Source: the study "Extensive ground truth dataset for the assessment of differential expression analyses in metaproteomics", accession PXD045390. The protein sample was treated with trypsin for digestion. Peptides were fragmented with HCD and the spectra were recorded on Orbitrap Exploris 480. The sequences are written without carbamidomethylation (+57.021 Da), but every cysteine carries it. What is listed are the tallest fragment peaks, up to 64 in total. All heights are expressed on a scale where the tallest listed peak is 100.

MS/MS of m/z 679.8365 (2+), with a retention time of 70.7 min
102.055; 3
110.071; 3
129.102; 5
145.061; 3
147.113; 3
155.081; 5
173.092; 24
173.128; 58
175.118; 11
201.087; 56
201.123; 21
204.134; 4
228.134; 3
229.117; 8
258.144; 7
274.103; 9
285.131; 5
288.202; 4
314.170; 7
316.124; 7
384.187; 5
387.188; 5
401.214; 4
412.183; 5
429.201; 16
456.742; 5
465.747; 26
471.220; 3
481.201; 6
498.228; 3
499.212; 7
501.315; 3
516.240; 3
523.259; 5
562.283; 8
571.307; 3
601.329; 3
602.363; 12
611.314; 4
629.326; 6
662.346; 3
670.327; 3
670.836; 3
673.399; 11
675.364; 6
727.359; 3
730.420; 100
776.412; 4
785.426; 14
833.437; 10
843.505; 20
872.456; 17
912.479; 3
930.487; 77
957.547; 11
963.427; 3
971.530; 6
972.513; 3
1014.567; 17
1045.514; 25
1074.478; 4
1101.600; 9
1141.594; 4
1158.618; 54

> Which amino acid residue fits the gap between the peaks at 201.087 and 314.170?
The gap amounts to 113.083; the matching residue is leucine or isoleucine (L/I) at residue mass 113.084.

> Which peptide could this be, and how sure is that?
#1 AEIDPGTLSEAAGK (high)

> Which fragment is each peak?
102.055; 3 imm E
110.071; 3 unknown
129.102; 5 y1-H2O
145.061; 3 unknown
147.113; 3 y1
155.081; 5 internal-PG
173.092; 24 a2
173.128; 58 internal-LS-CO
175.118; 11 unknown
201.087; 56 b2
201.123; 21 internal-LS
204.134; 4 y2
228.134; 3 unknown
229.117; 8 internal-ID
258.144; 7 y3-NH3
274.103; 9 unknown
285.131; 5 unknown
288.202; 4 unknown
314.170; 7 b3
316.124; 7 unknown
384.187; 5 unknown
387.188; 5 unknown
401.214; 4 unknown
412.183; 5 unknown
429.201; 16 b4
456.742; 5 y10-H2O++
465.747; 26 y10++
471.220; 3 unknown
481.201; 6 unknown
498.228; 3 unknown
499.212; 7 unknown
501.315; 3 unknown
516.240; 3 unknown
523.259; 5 y11++
562.283; 8 y6
571.307; 3 unknown
601.329; 3 unknown
602.363; 12 unknown
611.314; 4 unknown
629.326; 6 unknown
662.346; 3 unknown
670.327; 3 unknown
670.836; 3 precursor-H2O++
673.399; 11 unknown
675.364; 6 y7
727.359; 3 unknown
730.420; 100 unknown
776.412; 4 y8
785.426; 14 unknown
833.437; 10 y9
843.505; 20 unknown
872.456; 17 unknown
912.479; 3 y10-H2O
930.487; 77 y10
957.547; 11 unknown
963.427; 3 unknown
971.530; 6 unknown
972.513; 3 unknown
1014.567; 17 unknown
1045.514; 25 y11
1074.478; 4 unknown
1101.600; 9 unknown
1141.594; 4 unknown
1158.618; 54 unknown

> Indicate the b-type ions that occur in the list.
b2, b3 and b4.

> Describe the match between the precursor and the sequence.
The calculated value is m/z 679.8435, and the resulting error is -10.4 ppm.